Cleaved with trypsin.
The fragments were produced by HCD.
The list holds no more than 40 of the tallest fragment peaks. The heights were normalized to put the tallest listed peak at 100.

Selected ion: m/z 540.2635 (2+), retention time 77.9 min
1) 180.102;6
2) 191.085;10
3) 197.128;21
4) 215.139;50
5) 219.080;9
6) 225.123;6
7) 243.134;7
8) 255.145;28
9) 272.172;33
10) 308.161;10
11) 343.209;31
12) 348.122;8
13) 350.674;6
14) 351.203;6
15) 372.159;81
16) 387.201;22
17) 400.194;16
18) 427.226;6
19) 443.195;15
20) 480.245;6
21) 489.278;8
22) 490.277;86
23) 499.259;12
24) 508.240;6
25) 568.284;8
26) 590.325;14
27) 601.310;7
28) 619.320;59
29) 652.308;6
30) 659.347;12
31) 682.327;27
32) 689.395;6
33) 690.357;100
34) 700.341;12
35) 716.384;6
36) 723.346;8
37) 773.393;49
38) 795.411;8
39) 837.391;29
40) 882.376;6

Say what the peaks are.
272.17 y2+ +PR, 343.21 y3+ +A, 490.28 y4+ +F, 619.32 y5+ +E, 690.36 y6+ +A, 837.39 y7+ +M(+15.99), 243.13 b2+ +EI, 255.15 y2-NH3+, 601.31 y5-H2O+, 773.39 y7-CH4SO+, 225.12 b2-H2O+, 372.16 b3-H2O+, 443.20 b4-H2O+, 215.14 a2+, 191.09 M(+15.99)A-CO internal, 219.08 M(+15.99)A internal, 348.12 M(+15.99)AE internal

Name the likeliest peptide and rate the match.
{"EIM(+15.99)AEFAPR": "99%"}